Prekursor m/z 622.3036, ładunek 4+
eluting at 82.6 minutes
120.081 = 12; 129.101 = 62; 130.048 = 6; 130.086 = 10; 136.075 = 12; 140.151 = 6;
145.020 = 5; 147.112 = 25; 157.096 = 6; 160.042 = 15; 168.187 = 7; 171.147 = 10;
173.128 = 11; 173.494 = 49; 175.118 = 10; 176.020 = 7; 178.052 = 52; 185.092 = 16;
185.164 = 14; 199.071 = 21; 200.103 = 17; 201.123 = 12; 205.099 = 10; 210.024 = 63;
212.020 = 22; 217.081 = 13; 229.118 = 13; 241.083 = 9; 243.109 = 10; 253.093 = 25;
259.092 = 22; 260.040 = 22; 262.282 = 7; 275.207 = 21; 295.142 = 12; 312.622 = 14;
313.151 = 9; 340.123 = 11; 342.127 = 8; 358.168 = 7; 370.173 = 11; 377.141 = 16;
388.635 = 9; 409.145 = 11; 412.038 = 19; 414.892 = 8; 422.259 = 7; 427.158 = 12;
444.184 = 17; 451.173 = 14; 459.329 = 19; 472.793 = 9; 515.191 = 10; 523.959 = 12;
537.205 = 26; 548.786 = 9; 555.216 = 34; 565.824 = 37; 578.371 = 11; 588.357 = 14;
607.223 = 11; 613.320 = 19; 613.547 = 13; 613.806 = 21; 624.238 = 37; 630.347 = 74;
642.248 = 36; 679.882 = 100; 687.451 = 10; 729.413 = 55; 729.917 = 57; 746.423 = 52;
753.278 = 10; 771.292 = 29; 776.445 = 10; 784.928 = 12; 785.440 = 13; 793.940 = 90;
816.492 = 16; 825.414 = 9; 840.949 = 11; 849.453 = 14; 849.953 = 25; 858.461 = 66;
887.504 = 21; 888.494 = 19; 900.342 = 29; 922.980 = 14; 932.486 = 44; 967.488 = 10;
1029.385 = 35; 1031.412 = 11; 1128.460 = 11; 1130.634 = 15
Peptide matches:
1. DHSSQSEEEVVEGEKEVEALKK, 99%
Mods: none | Molecular formula: C103H168N28O43 | Precursor mass error: +1.3 ppm | Matched intensity: 59% | Cleavages seen: 17 of 21 | Precursor neutral mass: 2485.185 Da | Residues whose order the peaks leave open: D1-H2, G13-E14, V17-E18, A19-L20
Labelled peaks:
129.101	y1-H2O
130.086	y1-NH3
147.112	y1
199.071	internal-SE-H2O
201.123	internal-EV-CO
217.081	internal-SE
229.118	internal-EV
241.083	internal-EE-H2O
253.093	b2
259.092	internal-EE
275.207	y2
312.622	b6-H2O^2
340.123	b3
377.141	b7-H2O^2
409.145	b4-H2O
427.158	b4
459.329	y4
472.793	y8^2
515.191	b9^2
537.205	b5-H2O
555.216	b5
565.824	y10^2
624.238	b6-H2O
630.347	y11^2
642.248	b6
679.882	y12^2
687.451	y6
729.413	y13^2
729.917	y13^2+i
753.278	b7-H2O
771.292	b7
784.928	y14-H2O^2
793.940	y14^2
816.492	y7
849.453	y15-H2O^2
849.953	y15-NH3^2
858.461	y15^2
900.342	b8
922.980	y16^2
1029.385	b9
1128.460	b10
1130.634	y10

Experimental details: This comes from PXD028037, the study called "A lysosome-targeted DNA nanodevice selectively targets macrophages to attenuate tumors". Source organism: Mus musculus. The study asks why tumor-associated macrophages cross-present antigens poorly, linking this to hyperactive lysosomal cysteine protease activity, and tests a lysosome-targeted DNA nanodevice (E64-DNA) that inhibits these proteases in mouse tumor models. Proteomics compared whole-cell lysates of M1 and M2 bone marrow-derived macrophages and sorted M1-like and M2-like tumor-associated macrophages. Proteins were subjected to digestion with trypsin. Spectra from Orbitrap Fusion Lumos, fragmentation method HCD.